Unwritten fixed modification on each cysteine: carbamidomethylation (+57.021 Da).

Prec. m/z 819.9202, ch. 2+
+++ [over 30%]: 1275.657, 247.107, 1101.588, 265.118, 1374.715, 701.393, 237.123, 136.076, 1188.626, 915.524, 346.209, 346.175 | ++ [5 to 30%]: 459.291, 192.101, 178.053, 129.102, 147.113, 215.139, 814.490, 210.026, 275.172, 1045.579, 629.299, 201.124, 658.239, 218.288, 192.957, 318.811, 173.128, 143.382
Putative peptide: YTVSSGETINQIAQK
Match probability: 0.99
Competing matches: none in contention
Modifications: none; Molecular formula: C70H115N19O26; Calculated mass: 1637.8261 Da; Mass error: -0.1 ppm; Bonds covered: 11 of 14; Precursor neutral mass: 1637.826 Da; Order not shown by the fragments: Y1-T2, G6-E7, N10-Q11
Matched peaks: 129.102 -> y1-H2O | 136.076 -> imm Y | 147.113 -> y1 | 173.128 -> int. TV-CO | 201.124 -> int. TV | 215.139 -> int. TI | 237.123 -> a2 | 247.107 -> b2-H2O | 265.118 -> b2 | 275.172 -> y2 | 346.175 -> b3-H2O | 346.209 -> y3 | 459.291 -> y4 | 701.393 -> y6 | 814.490 -> y7 | 915.524 -> y8 | 1101.588 -> y10 | 1188.626 -> y11 | 1275.657 -> y12 | 1374.715 -> y13

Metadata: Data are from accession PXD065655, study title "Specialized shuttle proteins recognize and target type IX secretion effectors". The sample was prepared from Flavobacterium johnsoniae. Recorded for this sample: strain: CJ1827 (streptomycin-resistant derivative of ATCC 17061); material: cell lysate; medium: Casitone Yeast Extract (CYE); extract: anti-GFP co-immunoprecipitation after DSSO cross-linking. Protease: trypsin. MS instrument: Q Exactive Plus. Processing: isotope clusters collapsed and converted to charge 1; other peaks left as measured.